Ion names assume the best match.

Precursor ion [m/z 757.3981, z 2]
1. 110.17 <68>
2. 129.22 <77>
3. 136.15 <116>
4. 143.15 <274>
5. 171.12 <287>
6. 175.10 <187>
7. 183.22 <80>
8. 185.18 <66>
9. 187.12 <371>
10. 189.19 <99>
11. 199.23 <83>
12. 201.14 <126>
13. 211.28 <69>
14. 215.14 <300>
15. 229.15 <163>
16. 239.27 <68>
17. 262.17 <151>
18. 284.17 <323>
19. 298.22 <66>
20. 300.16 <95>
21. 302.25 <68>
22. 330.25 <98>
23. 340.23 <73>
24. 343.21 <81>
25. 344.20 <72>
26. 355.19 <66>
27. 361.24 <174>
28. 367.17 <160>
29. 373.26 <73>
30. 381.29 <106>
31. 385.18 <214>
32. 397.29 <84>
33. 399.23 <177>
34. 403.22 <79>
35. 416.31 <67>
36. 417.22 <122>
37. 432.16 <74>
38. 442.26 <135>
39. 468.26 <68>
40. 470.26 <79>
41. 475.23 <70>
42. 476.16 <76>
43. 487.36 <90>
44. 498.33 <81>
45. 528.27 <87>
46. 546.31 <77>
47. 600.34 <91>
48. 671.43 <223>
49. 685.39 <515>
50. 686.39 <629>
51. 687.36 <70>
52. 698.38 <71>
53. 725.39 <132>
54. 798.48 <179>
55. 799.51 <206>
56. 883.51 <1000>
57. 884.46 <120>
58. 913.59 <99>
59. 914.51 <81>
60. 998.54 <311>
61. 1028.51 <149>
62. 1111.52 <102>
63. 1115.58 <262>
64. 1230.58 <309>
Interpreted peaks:
  883.51 y8
  187.12 a2
  284.17 b3-18
  998.54 y9
  215.14 b2
  671.43 y6
  385.18 b4-18
  175.10 y1
  399.23 y3-17
  442.26 y8^2+
  884.46 y8 iso1
  1111.52 y10
  600.34 y5
  487.36 y4
  498.33 b5-18
  470.26 y4-17
  403.22 b4
  302.25 b3
  416.31 y3
Shortlist:
- DVSTLDPDALAQLR (99%)
Modifications: none; Formula: C64H108N18O24; Calculated mass: 1512.7784 Da; Precursor error: +2.2 ppm; Intensity explained: 40%; Observed mass: 1512.782 Da

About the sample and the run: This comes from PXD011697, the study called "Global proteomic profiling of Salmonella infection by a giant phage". Species: Salmonella phage SPN3US. Sample details: material: cells; medium: M9CA medium with glucose. Proteins were subjected to digestion with trypsin. Data were collected on Orbitrap Fusion Lumos. Fragment masses are of low resolution, good to about 0.5 m/z.